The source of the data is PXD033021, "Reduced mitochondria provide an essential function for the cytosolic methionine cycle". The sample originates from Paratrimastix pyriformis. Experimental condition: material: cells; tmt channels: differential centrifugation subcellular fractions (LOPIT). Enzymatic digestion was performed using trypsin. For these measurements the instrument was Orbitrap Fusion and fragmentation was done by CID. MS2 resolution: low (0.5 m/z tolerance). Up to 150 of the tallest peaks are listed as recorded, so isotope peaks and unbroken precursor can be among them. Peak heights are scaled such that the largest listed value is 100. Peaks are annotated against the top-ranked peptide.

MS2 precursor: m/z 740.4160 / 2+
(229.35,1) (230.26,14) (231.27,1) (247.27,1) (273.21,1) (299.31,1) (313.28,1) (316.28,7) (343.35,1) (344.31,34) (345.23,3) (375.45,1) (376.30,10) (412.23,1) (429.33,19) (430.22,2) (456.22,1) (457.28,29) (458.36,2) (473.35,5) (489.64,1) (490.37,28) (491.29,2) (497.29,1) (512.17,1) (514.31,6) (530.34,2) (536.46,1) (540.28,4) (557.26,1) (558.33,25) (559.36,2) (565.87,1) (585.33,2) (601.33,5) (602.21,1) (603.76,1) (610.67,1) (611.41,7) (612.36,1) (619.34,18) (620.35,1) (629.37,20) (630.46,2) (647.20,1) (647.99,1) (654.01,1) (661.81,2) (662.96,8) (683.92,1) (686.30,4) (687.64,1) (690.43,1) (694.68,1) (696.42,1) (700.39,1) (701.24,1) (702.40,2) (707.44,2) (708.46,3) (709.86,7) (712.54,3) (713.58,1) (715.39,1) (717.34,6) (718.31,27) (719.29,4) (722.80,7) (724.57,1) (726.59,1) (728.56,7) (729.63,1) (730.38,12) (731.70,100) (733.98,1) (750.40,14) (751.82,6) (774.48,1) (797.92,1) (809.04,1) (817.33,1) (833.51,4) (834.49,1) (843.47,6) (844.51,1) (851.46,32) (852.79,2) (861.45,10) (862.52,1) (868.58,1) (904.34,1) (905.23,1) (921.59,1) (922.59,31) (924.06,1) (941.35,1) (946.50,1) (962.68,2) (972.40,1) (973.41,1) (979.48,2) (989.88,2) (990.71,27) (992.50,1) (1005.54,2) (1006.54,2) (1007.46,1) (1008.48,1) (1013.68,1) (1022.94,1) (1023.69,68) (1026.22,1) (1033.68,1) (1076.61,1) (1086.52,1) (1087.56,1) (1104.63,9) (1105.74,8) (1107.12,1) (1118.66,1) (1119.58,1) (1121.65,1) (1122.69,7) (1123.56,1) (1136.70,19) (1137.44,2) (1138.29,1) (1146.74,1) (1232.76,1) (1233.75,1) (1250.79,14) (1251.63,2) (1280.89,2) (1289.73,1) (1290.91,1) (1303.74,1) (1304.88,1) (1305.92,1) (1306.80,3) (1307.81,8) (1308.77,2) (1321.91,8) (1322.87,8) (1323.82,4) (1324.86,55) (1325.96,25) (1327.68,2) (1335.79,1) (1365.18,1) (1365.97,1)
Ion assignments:
316.28 a1
344.31 b1
376.30 y1
429.33 a2
457.28 b2
458.36 b2 isotope
473.35 y2-NH3
490.37 y2
491.29 y2 isotope
540.28 b3-H2O
558.33 b3
559.36 b3 isotope
611.41 b4-H2O
619.34 y3
620.35 y3 isotope
629.37 b4
630.46 b4 isotope
712.54 b5-H2O
713.58 b5-H2O isotope
730.38 b5
731.70 precursor-H2O++
750.40 y4
843.47 b6-H2O
844.51 b6-H2O isotope
851.46 y5
861.45 b6
862.52 b6 isotope
922.59 y6
990.71 b7
1005.54 y7-H2O
1023.69 y7
1104.63 b8
1105.74 b8 isotope
1136.70 y8
Candidate: (+229.16)-NITATMENK(+229.16) (99%)
Molecular formula: C57[13C]8H112N14[15N]2O20S
Calculated monoisotopic mass: 1478.8169 Da
Precursor error: +0.4 ppm
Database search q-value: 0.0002
From protein: Importin subunit alpha (PAPYR_3162, A0ABQ8UMY3)
Precursor neutral mass: 1478.817 Da
Residues whose order the peaks leave open: none